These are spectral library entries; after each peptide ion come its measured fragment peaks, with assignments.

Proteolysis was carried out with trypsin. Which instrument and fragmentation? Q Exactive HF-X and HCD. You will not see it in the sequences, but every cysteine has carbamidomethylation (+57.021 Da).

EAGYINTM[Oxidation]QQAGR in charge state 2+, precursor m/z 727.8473
136.077 ... 72 immonium Y
173.095 ... 15 a2
175.121 ... 14 y1
183.079 ... 19 b2-18
193.100 ... 20 internal GY-28
201.090 ... 11 b2
212.106 ... 14
221.096 ... 8 internal GY
232.144 ... 29 y2
249.164 ... 8
250.098 ... 12
258.112 ... 32 b3
292.134 ... 8 internal AGY
300.915 ... 10
300.961 ... 8
303.183 ... 20 y3
373.224 ... 16
375.171 ... 58
393.183 ... 35 a4
403.166 ... 35 b4-18
421.177 ... 28 b4
431.243 ... 15 y4
488.258 ... 13
506.271 ... 8
508.761 ... 9 y9-18^2
509.256 ... 9 y9-17^2
517.766 ... 8 y9^2
559.301 ... 19 y5
642.347 ... 9
706.339 ... 21 y6
708.341 ... 43
743.390 ... 17 y7-64
769.144 ... 12
807.389 ... 28 y7
857.433 ... 48 y8-64
904.412 ... 22 y8-17
921.435 ... 100 y8
970.514 ... 23 y9-64
1034.518 ... 46 y9
1254.615 ... 10 y11
Chance of being right: 99%